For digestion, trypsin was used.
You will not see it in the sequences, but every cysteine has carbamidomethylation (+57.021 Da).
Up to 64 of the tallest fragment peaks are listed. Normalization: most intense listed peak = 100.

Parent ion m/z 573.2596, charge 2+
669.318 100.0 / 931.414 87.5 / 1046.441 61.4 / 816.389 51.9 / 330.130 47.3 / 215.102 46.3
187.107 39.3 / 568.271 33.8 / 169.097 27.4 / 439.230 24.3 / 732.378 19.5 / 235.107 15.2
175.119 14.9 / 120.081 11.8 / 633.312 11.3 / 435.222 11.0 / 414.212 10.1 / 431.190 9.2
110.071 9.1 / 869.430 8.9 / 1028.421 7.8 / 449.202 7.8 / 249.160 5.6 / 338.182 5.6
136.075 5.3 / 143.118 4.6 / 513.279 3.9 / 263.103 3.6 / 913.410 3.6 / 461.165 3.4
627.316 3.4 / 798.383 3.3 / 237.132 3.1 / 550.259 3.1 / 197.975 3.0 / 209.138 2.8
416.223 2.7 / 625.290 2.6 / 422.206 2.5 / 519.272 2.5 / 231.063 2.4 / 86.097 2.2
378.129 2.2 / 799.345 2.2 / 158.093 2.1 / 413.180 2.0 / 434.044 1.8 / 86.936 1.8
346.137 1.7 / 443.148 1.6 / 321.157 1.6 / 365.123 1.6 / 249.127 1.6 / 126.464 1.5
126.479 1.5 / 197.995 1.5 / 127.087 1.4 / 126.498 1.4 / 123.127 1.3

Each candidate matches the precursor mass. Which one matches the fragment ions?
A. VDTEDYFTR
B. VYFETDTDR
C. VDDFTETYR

C. Matched b and y ions per candidate: 4 for A, 2 for B and 10 for C.

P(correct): 99%
Peak assignments: 175.119 y1 | 338.182 y2 | 439.230 y3 | 568.271 y4 | 669.318 y5 | 816.389 y6 | 931.414 y7 | 1046.441 y8 | 215.102 b2 | 330.130 b3 | 158.093 y1-NH3 | 321.157 y2-NH3 | 422.206 y3-NH3 | 550.259 y4-H2O | 798.383 y6-H2O | 913.410 y7-H2O | 187.107 a2 | 231.063 int. DD | 235.107 int. DF-CO | 263.103 int. DF | 378.129 int. DDF | 120.081 F immonium | 136.075 Y immonium
Looks chimeric with: YIHVNWTGR (2+, m/z 573.30): 414.212 b3 | 513.279 b4 | 633.312 y5 | 732.378 y6